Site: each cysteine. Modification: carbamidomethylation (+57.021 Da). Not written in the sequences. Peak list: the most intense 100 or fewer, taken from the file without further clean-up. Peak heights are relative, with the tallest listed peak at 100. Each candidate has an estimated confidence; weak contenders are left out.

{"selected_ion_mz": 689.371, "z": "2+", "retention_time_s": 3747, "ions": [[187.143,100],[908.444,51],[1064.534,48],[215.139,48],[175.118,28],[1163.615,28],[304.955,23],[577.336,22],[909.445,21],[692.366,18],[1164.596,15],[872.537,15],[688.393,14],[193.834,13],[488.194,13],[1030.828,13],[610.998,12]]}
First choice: TIVGVSEDFAALR (firm)
Explained intensity: 75%
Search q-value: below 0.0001
Taxon: Mycobacterium tuberculosis
Observed mass: 1376.727 Da
Fragment assignments: y(1) (175.118), y(5) (577.336), y(6) (692.366), y(8) (908.444), y(10) (1064.534), y(11) (1163.615), b(2) (215.139), a(2) (187.143), y(8) isotope (909.445)

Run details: Species sampled: Mycobacterium tuberculosis. Experimental condition: material: cells; medium: Middlebrook 7H9 with OADC; extract: whole-cell lysate, in-gel trypsin digest. For digestion, trypsin was used. Instrument | Q Exactive.